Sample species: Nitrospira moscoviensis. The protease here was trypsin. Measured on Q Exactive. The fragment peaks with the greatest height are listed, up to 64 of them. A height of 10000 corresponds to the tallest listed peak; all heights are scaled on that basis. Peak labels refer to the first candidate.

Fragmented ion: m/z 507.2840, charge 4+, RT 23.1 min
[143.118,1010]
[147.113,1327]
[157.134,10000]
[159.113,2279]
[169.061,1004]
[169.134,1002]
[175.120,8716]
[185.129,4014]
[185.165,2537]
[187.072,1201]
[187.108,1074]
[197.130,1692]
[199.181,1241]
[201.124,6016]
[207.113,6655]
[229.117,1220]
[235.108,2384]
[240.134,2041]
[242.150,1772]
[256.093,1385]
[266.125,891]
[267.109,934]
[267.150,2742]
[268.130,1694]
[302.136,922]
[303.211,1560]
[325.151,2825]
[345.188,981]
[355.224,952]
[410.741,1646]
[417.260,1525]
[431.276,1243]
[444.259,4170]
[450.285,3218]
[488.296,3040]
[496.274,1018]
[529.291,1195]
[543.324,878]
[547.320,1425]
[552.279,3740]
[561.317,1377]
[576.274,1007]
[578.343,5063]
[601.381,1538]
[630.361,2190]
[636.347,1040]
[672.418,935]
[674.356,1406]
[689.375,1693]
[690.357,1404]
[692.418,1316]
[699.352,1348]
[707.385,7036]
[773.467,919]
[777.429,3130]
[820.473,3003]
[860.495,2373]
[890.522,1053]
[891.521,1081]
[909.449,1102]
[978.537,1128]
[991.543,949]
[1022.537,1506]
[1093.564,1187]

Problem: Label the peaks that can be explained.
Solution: [(175.12, "y1 +R"), (303.21, "y2 +K"), (450.29, "y3 +F"), (578.34, "y4 +Q"), (707.39, "y5 +E"), (891.52, "y7 +AI"), (978.54, "y8 +S"), (1093.56, "y9 +D"), (185.13, "b2 +AL"), (692.42, "b6"), (820.47, "b7 +Q"), (410.74, "b7++"), (561.32, "y4-NH3"), (689.38, "y5-H2O"), (690.36, "y5-NH3"), (345.19, "y5-H2O++"), (157.13, "a2")]

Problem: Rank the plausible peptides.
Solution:
1) ALLKEHQIDSAIEQFKR | very high, 99%

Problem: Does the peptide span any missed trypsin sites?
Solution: Yes, 2; the enzyme did not cut after K4 and K16.